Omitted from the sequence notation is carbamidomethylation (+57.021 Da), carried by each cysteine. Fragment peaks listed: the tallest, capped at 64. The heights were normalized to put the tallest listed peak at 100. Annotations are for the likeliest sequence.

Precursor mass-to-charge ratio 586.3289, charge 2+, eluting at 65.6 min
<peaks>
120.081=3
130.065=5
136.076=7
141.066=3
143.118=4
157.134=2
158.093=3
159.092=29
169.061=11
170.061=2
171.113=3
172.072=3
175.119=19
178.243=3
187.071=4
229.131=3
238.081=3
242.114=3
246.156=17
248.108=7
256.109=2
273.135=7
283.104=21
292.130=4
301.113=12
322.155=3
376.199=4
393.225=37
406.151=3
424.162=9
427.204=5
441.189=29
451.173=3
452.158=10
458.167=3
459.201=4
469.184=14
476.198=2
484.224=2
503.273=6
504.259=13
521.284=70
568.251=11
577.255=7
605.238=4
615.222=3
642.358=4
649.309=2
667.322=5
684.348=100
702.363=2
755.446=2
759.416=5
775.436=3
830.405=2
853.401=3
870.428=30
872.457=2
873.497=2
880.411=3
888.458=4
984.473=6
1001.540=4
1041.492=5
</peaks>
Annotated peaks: 759.416 (y7) | 888.458 (y8) | 1001.540 (y9) | 171.113 (b2) | 143.118 (a2) | 159.092 (W immonium)
Matches:
1. AVIEGLWAQGK [60%]
Likely also present: EGNWYQFAR (2+), giving 175.119 (y1) | 187.071 (b2) | 246.156 (y2) | 301.113 (b3) | 393.225 (y3) | 521.284 (y4) | 684.348 (y5) | 870.428 (y6) | 984.473 (y7) | 1041.492 (y8)

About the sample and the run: The sample derives from Moorella thermoacetica ATCC 39073. Proteins were subjected to digestion with trypsin. Precursors were fragmented using HCD; instrument: Orbitrap Fusion Lumos.